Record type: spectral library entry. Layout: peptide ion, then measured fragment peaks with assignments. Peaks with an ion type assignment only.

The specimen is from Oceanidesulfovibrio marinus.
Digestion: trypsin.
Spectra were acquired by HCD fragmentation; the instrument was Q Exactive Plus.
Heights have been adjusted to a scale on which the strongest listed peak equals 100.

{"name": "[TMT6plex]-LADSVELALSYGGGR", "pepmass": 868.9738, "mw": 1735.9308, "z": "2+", "Mz": [136.0756, 158.0921, 175.1188, 230.1700, 315.2589, 343.2536, 414.2906, 529.3179, 596.2785, 616.3493, 715.4197, 780.4006, 844.4617, 859.9675, 893.4830, 957.5452, 1022.5219, 1028.5815, 1141.6686, 1208.6255, 1323.6530, 1394.6931, 1395.7003], "ab": [44, 12, 48, 95, 30, 56, 29, 100, 15, 15, 15, 11, 31, 20, 16, 14, 13, 20, 11, 51, 12, 27, 31], "ann": ["Imm-Y", "y1-NH3", "y1", "intact tag", "a1", "b1", "b2", "b3", "y6", "b4", "b5", "y8", "b6", "precursor-H2O++", "y9", "b7", "y10", "b8", "b9", "y12", "y13", "y14", "y14 iso1"]}
Reliability: 0.99

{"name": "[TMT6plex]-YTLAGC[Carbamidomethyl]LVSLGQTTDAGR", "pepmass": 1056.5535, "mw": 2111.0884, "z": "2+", "Mz": [136.0755, 158.0921, 175.1190, 230.1701, 232.1404, 303.1771, 365.2384, 393.2328, 418.2044, 494.2809, 579.3698, 607.3649, 678.4022, 735.4222, 805.3823, 895.4539, 918.4622, 1005.4965, 1008.5392, 1047.5488, 1104.5665, 1107.6063, 1194.6398, 1217.6515, 1289.7090, 1307.7217, 1377.6765, 1434.6991, 1505.7405, 1618.8175, 1719.8657, 1809.9283], "ab": [12, 5, 15, 44, 7, 100, 13, 39, 7, 28, 8, 31, 35, 10, 18, 13, 6, 24, 16, 23, 13, 27, 8, 6, 5, 5, 6, 21, 19, 8, 14, 14], "ann": ["Imm-Y", "y1-NH3", "y1", "intact tag", "y2", "y3", "a1", "b1", "y4", "b2", "a3", "b3", "b4", "b5", "y8", "b6", "y9", "y10", "b7", "precursor-H2O++", "y11", "b8", "b9", "y12", "b10-H2O", "b10", "y13", "y14", "y15", "y16", "y17", "b15"]}
Reliability: 0.99